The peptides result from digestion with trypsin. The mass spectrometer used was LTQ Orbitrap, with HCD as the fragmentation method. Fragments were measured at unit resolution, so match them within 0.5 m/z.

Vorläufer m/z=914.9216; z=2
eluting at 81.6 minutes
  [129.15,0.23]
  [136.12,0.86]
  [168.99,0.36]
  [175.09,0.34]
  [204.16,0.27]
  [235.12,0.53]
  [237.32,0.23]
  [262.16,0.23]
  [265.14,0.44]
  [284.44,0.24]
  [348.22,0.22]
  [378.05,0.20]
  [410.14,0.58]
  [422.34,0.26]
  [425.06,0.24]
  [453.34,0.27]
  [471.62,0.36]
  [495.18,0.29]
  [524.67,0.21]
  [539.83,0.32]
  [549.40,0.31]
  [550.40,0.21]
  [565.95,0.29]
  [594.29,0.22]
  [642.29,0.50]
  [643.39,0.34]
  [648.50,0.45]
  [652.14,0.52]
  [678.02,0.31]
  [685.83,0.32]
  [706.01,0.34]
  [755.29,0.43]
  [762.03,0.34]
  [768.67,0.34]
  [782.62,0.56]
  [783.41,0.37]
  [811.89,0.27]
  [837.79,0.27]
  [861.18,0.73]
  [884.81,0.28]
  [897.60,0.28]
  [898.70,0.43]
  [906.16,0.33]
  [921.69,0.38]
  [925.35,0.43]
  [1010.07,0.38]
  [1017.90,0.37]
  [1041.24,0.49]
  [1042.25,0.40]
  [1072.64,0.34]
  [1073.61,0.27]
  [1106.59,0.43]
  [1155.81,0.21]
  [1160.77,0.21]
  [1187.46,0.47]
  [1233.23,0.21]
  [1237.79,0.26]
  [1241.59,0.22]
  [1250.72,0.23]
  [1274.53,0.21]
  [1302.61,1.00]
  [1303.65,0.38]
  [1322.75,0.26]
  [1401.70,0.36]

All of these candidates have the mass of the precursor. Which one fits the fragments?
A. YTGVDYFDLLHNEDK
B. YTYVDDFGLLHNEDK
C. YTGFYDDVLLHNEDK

Candidate B: YTYVDDFGLLHNEDK.

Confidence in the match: firm, 99%
Peak labels:
| m/z | ion |
|---|---|
| 1302.61 | y11 |
| 410.14 | b3-H2O |
| 652.14 | y11^2 |
| 642.29 | y5 or b5 |
| 1187.46 | y10 or b10 |
| 265.14 | b2 |
| 925.35 | y8 |
| 755.29 | y6 |
| 1303.65 | y11 13C |
| 1401.70 | y12 |
| 1072.64 | y9 |
| 906.16 | precursor-H2O^2 |
| 1073.61 | y9 13C |
| 262.16 | y2 |
| 129.15 | y1-H2O |
| 594.29 | y10^2 |